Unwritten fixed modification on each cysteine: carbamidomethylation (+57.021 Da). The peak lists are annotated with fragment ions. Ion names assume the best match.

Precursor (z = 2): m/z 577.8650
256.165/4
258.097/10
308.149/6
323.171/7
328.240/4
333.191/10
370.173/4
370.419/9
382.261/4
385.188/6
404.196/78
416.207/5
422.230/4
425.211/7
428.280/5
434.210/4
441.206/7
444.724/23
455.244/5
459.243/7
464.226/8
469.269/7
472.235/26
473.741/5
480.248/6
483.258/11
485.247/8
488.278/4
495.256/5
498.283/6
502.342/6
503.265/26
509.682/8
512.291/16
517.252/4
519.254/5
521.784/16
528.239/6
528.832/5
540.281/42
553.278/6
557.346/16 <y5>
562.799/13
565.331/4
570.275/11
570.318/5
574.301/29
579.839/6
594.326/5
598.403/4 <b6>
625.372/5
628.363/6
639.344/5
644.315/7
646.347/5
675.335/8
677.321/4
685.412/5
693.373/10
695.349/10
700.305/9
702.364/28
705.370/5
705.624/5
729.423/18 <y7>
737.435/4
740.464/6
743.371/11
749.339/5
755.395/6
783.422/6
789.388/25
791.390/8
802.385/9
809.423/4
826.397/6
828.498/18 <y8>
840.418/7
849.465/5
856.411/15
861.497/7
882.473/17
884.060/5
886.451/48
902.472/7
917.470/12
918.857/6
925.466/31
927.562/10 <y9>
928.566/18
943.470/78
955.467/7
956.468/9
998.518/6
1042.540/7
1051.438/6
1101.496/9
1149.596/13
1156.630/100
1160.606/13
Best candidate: VKVVTAPATIR [very likely, 90%]
PTMs: none
Elemental formula: C52H95N15O14
Theoretical neutral mass: 1153.7183 Da
Mass error: -2.5 ppm
Share of listed intensity explained: 5%
Bonds covered: 4 of 10
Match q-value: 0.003
Source protein: Matrix-remodeling-associated protein 5 (MXRA5, Q9NR99)
Location: 2339-2349
Species: Homo sapiens
Precursor neutral mass: 1153.715 Da

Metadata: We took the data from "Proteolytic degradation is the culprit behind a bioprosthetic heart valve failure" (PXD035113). Origin (species): Homo sapiens. enzyme=trypsin. The instrument used was maXis.